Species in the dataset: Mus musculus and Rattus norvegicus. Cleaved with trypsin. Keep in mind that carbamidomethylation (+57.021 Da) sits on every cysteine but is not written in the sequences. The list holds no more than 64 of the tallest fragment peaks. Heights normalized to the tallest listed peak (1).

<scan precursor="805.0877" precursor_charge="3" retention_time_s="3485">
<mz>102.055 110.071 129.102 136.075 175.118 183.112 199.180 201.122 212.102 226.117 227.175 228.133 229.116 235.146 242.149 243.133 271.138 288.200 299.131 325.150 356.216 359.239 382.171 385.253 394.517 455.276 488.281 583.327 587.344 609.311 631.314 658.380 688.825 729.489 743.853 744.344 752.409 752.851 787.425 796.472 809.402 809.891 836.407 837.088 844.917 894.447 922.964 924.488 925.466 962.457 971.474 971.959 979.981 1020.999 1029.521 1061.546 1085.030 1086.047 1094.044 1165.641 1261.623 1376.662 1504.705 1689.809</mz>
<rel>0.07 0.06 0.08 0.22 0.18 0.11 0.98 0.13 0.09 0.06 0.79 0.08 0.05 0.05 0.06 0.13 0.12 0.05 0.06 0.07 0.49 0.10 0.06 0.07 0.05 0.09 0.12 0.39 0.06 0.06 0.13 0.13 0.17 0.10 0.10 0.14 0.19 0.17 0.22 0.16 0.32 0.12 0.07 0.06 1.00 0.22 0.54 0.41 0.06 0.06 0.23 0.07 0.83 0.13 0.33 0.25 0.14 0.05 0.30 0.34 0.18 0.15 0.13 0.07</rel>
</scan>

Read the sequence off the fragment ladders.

Charge 3+ and m/z 805.0877 put the neutral mass of the precursor at 2412.241 Da.

Beginning at water plus a proton (19.018), read the y ions from the C-terminus:
y1 175.118: +156.100 = R
y2 288.200: +113.082 = L/I
y3 359.239: +71.039 = A
y4 488.281: +129.042 = E
y5 587.344: +99.063 = V
y6 658.380: +71.036 = A
y7 787.425: +129.045 = E
y8 924.488: +137.063 = H
y9 1061.546: +137.058 = H
y11 1261.623: +200.077 = perhaps A + E (order unknown)
y12 1376.662: +115.039 = D
y13 1504.705: +128.043 = Q
From the last y ion to the whole peptide (MH+): 908.54 = a gap (residues unknown)

Reading the b ions from the N-terminus, with a proton (1.007) as the start:
b2 227.175: +226.168 = perhaps L/I + L/I
b3 356.216: +129.041 = E

Between the cleavages of b 356.216 and y 1504.705, by the precursor mass: 553.33 = a gap (residues unknown)

These steps get as far as [226.168]E[553.33]QD[200.077]HHEAVEALR, leaving the gaps open. L is written for L/I.

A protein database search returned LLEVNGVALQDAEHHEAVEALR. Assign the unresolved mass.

Gap 226.168 -> LL (226.168)
Gap 553.33 -> VNGVAL (553.322)
Gap 200.077 -> AE (200.080)
Its calculated mass is 2412.240 Da, and the precursor gives 2412.241.

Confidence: near certain, 99%
Fragment annotation: 102.055: immonium E | 110.071: immonium H | 175.118: y1 | 199.180: a2 | 201.122: int. EV-CO | 227.175: b2 | 228.133: int. GVA | 229.116: int. EV | 242.149: int. LQ | 243.133: int. LE | 271.138: int. VNG | 288.200: y2 | 356.216: b3 | 359.239: y3 | 488.281: y4 | 587.344: y5 | 609.311: b6-NH3 | 631.314: y11 2+ | 658.380: y6 | 688.825: y12 2+ | 743.853: y13-H2O 2+ | 744.344: y13-NH3 2+ | 752.851: y13 2+ | 787.425: y7 | 809.402: y14 2+ | 809.891: y14 2+ M+1 | 836.407: y15-NH3 2+ | 844.917: y15 2+ | 894.447: y16 2+ | 922.964: y17 2+ | 924.488: y8 | 971.474: y18-NH3 2+ | 971.959: y18-NH3 2+ M+1 | 979.981: y18 2+ | 1020.999: y19-NH3 2+ | 1029.521: y19 2+ | 1061.546: y9 | 1085.030: y20-H2O 2+ | 1094.044: y20 2+ | 1261.623: y11 | 1376.662: y12 | 1504.705: y13